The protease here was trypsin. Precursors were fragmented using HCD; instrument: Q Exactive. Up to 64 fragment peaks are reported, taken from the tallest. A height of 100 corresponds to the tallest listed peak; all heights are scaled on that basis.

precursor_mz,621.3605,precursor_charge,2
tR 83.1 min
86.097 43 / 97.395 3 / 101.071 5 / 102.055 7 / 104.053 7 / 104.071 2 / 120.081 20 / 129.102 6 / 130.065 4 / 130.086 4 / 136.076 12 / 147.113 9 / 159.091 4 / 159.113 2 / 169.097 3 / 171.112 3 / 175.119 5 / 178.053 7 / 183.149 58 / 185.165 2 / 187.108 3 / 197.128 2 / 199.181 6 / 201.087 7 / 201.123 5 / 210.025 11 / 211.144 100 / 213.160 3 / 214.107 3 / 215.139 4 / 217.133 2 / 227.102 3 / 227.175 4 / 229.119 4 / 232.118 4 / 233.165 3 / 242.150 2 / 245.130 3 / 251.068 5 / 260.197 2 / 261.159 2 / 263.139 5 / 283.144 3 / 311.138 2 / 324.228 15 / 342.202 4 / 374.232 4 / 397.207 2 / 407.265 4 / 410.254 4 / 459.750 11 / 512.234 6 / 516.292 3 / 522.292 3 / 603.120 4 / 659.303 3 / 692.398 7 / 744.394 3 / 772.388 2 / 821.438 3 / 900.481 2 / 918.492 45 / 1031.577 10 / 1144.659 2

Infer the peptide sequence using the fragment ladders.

Charge 2+ and m/z 621.3605 put the neutral mass of the precursor at 1240.706 Da.

y ladder from the C-terminus, baseline water + proton = 19.018:
y1 147.113: +128.095 = K
y2 260.197: +113.084 = L/I
y3 407.265: +147.068 = F
y4 522.292: +115.027 = D
y6 692.398: +170.106 = a gap that fits A + V, or G + L/I (order open)
y7 821.438: +129.040 = E
y8 918.492: +97.054 = P
y9 1031.577: +113.085 = L/I
y10 1144.659: +113.082 = L/I
Final y -> MH+: 97.05 = P

b ions read from the N-terminal end; the starting point is a proton (1.007):
b2 211.144: +210.137 = a gap that fits L/I + P (order open)
b3 324.228: +113.084 = L/I

Combined: PLLPE<170.106>DFLK. These steps give only the mass of each gap. L = Leu or Ile.

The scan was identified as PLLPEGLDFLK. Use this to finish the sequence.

170.106 Da is GL, whose residues add up to 170.106.
Total: 1240.707 Da calculated, 1240.706 Da from the precursor.

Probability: 0.99
Fragment ions:
ion	m/z
y1 +K	147.113
y2 +L	260.197
y3 +F	407.265
y4 +D	522.292
y6 +GL	692.398
y7 +E	821.438
y8 +P	918.492
y8++	459.750
y9 +L	1031.577
y9++	516.292
y10 +L	1144.659
b2 +PL	211.144
b3 +L	324.228
y1-H2O	129.102
y1-NH3	130.086
y8-H2O	900.481
a2	183.149
int GL	171.112
int LL-CO	199.181
int LD-CO	201.123
int PE	227.102
int LL	227.175
int LD	229.119
int FL-CO	233.165
int FL	261.159
int LPEG	397.207
int PEGLD	512.234
int PEGLDF	659.303
immonium L/I	86.097
immonium E	102.055
immonium F	120.081